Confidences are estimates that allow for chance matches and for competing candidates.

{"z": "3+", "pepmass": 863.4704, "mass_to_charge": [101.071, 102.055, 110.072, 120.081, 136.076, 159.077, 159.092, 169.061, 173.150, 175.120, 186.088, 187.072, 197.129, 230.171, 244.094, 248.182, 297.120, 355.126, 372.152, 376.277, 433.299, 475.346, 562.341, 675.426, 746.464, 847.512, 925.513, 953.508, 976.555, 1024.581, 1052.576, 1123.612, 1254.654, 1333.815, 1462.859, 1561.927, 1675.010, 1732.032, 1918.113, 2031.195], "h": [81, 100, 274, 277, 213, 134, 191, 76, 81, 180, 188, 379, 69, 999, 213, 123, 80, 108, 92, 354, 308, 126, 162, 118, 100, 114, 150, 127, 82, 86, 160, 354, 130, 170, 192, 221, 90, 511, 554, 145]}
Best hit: GEGEGQIWGLVEK(tmt)ETAIEGK(tmt), secure, 99%
Modified residues: a TMT 6/10/11-plex tag on K13 and a TMT 6/10/11-plex tag on K20
Monoisotopic mass: 2587.3899 Da
Mass error: -0.2 ppm
Backbone bonds with an ion: 16 of 19
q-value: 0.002
Protein match: Nestin (NES, P48681)
Organism: Homo sapiens
Observed mass: 2587.389 Da
Matched peaks:
| m/z | ion |
|---|---|
| 101.071 | imm Q |
| 102.055 | imm E |
| 159.077 | a2 |
| 159.092 | imm W |
| 169.061 | b2-H2O |
| 186.088 | int(GQ) |
| 187.072 | b2 |
| 230.171 | tag ion |
| 244.094 | b3 |
| 355.126 | b4-H2O |
| 372.152 | int(GEGQ) |
| 376.277 | y1 |
| 433.299 | y2 |
| 562.341 | y3 |
| 675.426 | y4 |
| 746.464 | y5 |
| 847.512 | y6 |
| 976.555 | y7 |
| 1333.815 | y8 |
| 1462.859 | y9 |
| 1561.927 | y10 |
| 1675.010 | y11 |
| 1732.032 | y12 |
| 1918.113 | y13 |
| 2031.195 | y14 |

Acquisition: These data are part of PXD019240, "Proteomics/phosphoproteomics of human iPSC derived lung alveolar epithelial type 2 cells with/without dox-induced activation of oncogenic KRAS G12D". Sample source (organism): Homo sapiens. Conditions of this sample: strain: iPSC line with NKX2-1 GFP and SFTPC tdTomato reporters; material: iPSC-derived alveolar epithelial type 2 cells; genotype: doxycycline-inducible KRAS G12D in AAVS1; extract: whole proteome; tmt mix: doxycycline vs vehicle. Peptides were produced with trypsin as the protease. Spectra from Q Exactive HF-X. The software merged each recognised isotope cluster into one peak at charge 1.